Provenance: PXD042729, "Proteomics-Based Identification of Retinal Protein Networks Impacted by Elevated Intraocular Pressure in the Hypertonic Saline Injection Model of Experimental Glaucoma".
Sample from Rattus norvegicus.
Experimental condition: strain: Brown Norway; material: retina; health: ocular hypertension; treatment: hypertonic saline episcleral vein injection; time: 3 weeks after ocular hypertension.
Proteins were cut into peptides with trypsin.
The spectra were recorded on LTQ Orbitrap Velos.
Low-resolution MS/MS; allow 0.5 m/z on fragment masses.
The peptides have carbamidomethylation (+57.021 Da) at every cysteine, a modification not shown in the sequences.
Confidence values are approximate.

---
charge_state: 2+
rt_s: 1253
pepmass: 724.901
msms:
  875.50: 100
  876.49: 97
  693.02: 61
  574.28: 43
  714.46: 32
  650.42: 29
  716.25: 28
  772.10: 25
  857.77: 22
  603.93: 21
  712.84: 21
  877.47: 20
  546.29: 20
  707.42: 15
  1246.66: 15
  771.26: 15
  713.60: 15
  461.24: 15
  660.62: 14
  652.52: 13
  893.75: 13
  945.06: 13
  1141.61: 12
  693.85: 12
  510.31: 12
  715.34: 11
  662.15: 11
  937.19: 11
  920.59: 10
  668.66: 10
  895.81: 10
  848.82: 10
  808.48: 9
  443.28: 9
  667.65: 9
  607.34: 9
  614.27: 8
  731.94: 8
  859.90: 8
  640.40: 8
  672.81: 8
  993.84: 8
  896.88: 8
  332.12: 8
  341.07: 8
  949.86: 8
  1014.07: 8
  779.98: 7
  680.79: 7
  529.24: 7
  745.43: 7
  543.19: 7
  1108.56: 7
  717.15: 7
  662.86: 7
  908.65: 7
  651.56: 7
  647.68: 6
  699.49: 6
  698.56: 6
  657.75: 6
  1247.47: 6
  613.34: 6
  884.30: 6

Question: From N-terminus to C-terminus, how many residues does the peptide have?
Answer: Number of residues: 13.

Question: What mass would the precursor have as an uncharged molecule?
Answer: 1447.787 Da, from (m/z − 1.00728) × 2.

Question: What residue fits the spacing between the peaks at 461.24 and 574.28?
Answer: The match is leucine or isoleucine (L/I): gap 113.04, residue mass 113.08.

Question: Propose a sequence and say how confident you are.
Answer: LEM[Oxidation]ALPQPVLHGK (confidence 0.99)

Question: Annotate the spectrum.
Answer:
- 341.07: y3
- 443.28: b4-H2O
- 461.24: b4
- 546.29: a5
- 574.28: b5
- 603.93: y11²⁺
- 650.42: y6
- 651.56: y6 M+1
- 668.66: y12²⁺
- 875.50: y8
- 1108.56: b10

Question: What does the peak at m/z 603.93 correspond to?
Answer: The ion observed at m/z 603.93 is y11²⁺. It represents the last 11 residues (MALPQPVLHGK), charge 2+.

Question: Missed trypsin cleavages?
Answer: The peptide contains none.